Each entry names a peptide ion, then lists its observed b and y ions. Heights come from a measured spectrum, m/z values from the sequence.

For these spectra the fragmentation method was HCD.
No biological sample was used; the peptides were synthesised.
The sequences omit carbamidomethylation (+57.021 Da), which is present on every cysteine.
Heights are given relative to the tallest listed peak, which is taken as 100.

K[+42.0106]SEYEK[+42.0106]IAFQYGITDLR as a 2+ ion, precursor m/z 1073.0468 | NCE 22
175.119[4] (y1);
258.145[4] (b2);
288.203[11] (y2);
387.187[9] (b3);
403.230[11] (y3);
504.278[35] (y4);
550.251[11] (b4);
617.362[6] (y5);
674.383[45] (y6);
679.293[16] (b5);
837.446[39] (y7);
849.399[34] (b6);
944.478[13] (y15 2+);
962.483[57] (b7);
965.505[39] (y8);
1033.520[32] (b8);
1112.573[58] (y9);
1180.589[30] (b9);
1183.611[100] (y10);
1296.695[32] (y11);
1308.647[24] (b10);
1466.800[23] (y12);
1471.710[19] (b11);
1595.843[12] (y13);
1641.816[11] (b13);
1758.906[6] (y14);
1857.891[4] (b15)

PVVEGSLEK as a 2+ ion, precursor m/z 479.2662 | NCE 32
147.113[26] (y1);
197.128[55] (b2);
276.155[12] (y2);
296.197[10] (b3);
389.239[7] (y3);
425.239[4] (b4);
476.271[3] (y4);
482.261[1] (b5);
533.293[32] (y5);
569.293[3] (b6);
662.336[27] (y6);
682.377[5] (b7);
761.404[100] (y7);
860.472[30] (y8)

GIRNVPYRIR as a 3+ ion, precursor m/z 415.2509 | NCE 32
171.113[7] (b2);
175.119[100] (y1);
288.203[16] (y2);
327.214[12] (b3);
352.714[31] (y5 2+);
402.248[14] (y6 2+);
441.257[70] (b4);
459.269[39] (y7 2+);
478.775[29] (b8 2+);
540.325[44] (b5);
704.420[15] (y5)

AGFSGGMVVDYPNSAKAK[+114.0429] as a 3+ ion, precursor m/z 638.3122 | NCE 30
129.066[4] (b2);
261.156[11] (y1);
276.134[9] (b3);
332.193[12] (y2);
363.166[5] (b4);
415.230[84] (y7 2+);
420.188[3] (b5);
460.288[15] (y3);
477.209[2] (b6);
496.762[16] (y8 2+);
531.325[14] (y4);
603.809[4] (y10 2+);
608.250[12] (b7);
618.357[37] (y5);
707.318[20] (b8);
718.864[2] (y12 2+);
732.400[39] (y6);
747.375[2] (y13 2+);
806.387[8] (b9);
819.401[3] (y15 2+);
829.453[100] (y7);
921.413[24] (b10);
992.516[15] (y8);
1084.477[6] (b11);
1107.543[20] (y9);
1206.611[11] (y10)

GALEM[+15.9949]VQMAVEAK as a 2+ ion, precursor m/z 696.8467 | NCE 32
129.066[9] (b2);
147.113[38] (y1);
218.150[83] (y2);
242.150[54] (b3);
347.193[64] (y3);
371.193[20] (b4);
446.261[50] (y4);
511.754[11] (y9 2+);
517.298[57] (y5);
518.228[16] (b5);
617.296[13] (b6);
632.817[5] (y11 2+);
648.339[79] (y6);
776.397[100] (y7);
875.466[97] (y8);
947.432[6] (b9);
1022.501[57] (y9);
1151.543[36] (y10)

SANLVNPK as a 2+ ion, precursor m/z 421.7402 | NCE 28
147.113[13] (y1);
159.076[49] (b2);
244.166[44] (y2);
273.119[19] (b3);
342.706[3] (y6 2+);
358.208[42] (y3);
386.203[6] (b4);
457.277[56] (y4);
570.361[38] (y5);
684.404[100] (y6);
755.441[5] (y7)

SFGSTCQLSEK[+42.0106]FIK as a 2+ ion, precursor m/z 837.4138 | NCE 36
147.113[41] (y1);
235.108[74] (b2);
260.197[26] (y2);
292.129[47] (b3);
379.161[6] (b4);
407.265[42] (y3);
480.209[2] (b5);
577.371[58] (y4);
706.413[29] (y5);
793.445[100] (y6);
881.382[1] (b8);
906.529[59] (y7);
1034.588[22] (y8);
1194.619[30] (y9);
1295.666[12] (y10);
1382.698[5] (y11);
1439.720[13] (y12)

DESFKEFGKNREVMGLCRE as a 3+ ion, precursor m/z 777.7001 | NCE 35
148.060[13] (y1);
245.077[63] (b2);
304.162[3] (y2);
332.109[31] (b3);
383.173[2] (y6 2+);
464.192[4] (y3);
575.279[5] (y9 2+);
632.300[10] (y10 2+);
634.298[12] (y5);
669.826[2] (b11 2+);
696.348[24] (y11 2+);
724.858[30] (y12 2+);
736.315[6] (b6);
765.338[12] (y6);
798.393[93] (y13 2+);
862.914[100] (y14 2+);
864.407[11] (y7);
926.961[55] (y15 2+);
993.449[7] (y8);
1000.496[15] (y16 2+);
1044.012[18] (y17 2+)

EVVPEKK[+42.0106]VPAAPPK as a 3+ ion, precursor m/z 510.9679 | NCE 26
147.113[1] (y1);
229.118[21] (b2);
244.166[3] (y2);
290.676[35] (y6 2+);
328.187[5] (b3);
341.218[28] (y3);
412.255[11] (y4);
426.745[3] (b7 2+);
476.279[1] (b8 2+);
483.293[4] (y5);
489.311[4] (y9 2+);
553.832[2] (y10 2+);
580.345[83] (y6);
602.358[100] (y11 2+);
651.893[37] (y12 2+);
679.414[3] (y7);
682.377[1] (b6);
701.427[1] (y13 2+);
849.519[2] (y8);
852.483[5] (b7);
951.551[4] (b8);
977.614[1] (y9)

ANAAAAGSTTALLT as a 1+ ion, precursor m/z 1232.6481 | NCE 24
328.162[2] (b4);
399.199[5] (b5);
470.236[9] (b6);
527.257[6] (b7);
614.289[10] (b8);
619.366[2] (y6);
706.398[4] (y7);
715.337[10] (b9);
763.420[11] (y8);
816.385[17] (b10);
834.457[11] (y9);
887.422[48] (b11);
905.494[7] (y10);
976.531[4] (y11);
1000.506[100] (b12);
1047.568[3] (y12);
1113.590[89] (b13)

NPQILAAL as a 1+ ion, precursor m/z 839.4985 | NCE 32
203.139[2] (y2);
212.103[10] (b2);
340.162[100] (b3);
453.246[48] (b4);
566.330[16] (b5);
637.367[10] (b6);
708.404[3] (b7)

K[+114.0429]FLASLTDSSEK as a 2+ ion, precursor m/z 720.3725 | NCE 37
147.113[66] (y1);
276.155[12] (y2);
363.187[29] (y3);
390.214[21] (b2);
450.219[77] (y4);
503.298[48] (b3);
565.246[48] (y5);
666.294[67] (y6);
779.378[28] (y7);
866.410[70] (y8);
937.447[100] (y9);
1050.531[89] (y10);
1197.600[48] (y11)

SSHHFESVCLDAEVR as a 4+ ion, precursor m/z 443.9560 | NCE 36
175.071[5] (b2);
175.119[58] (y1);
271.449[4] (b7 3+);
274.187[100] (y2);
312.130[10] (b3);
363.154[23] (b6 2+);
403.230[36] (y3);
406.670[36] (b7 2+);
449.189[27] (b4);
456.204[14] (b8 2+);
474.267[76] (y4);
589.294[45] (y5);
596.258[19] (b5);
702.378[7] (y6);
725.300[24] (b6);
812.332[29] (b7);
911.401[8] (b8)